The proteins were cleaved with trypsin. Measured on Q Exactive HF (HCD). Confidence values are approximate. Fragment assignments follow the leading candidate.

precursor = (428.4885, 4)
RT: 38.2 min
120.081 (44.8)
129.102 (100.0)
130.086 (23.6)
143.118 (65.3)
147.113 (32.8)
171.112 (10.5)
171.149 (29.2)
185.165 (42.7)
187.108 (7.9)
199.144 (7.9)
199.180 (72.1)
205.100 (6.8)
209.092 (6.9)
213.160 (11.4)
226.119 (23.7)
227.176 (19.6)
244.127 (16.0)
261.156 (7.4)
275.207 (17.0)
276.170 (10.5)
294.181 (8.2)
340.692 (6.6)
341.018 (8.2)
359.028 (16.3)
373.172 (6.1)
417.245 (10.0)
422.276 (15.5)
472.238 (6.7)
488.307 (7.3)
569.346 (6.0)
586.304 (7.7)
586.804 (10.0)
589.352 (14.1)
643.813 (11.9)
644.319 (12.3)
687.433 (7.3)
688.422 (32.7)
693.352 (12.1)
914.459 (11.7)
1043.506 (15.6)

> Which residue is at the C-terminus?
Lysine, K.

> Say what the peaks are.
immonium F (120.08), y1-H2O (129.10), y1-NH3 (130.09), y1 (147.11), a2 (199.18), b2 (227.18), y2 (275.21), y5-H2O++ (340.69), internal DKE (373.17), y3 (422.28), internal VDKE (472.24), y4 (569.35), y9++ (586.30), y9++ M+1 (586.80), y10++ (643.81), y10++ M+1 (644.32), y11++ (693.35), y7 (914.46), y8 (1043.51)

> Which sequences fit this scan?
LLVVDKETDEFFKK, 99%

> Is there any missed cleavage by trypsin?
2 missed: after K6 and K13.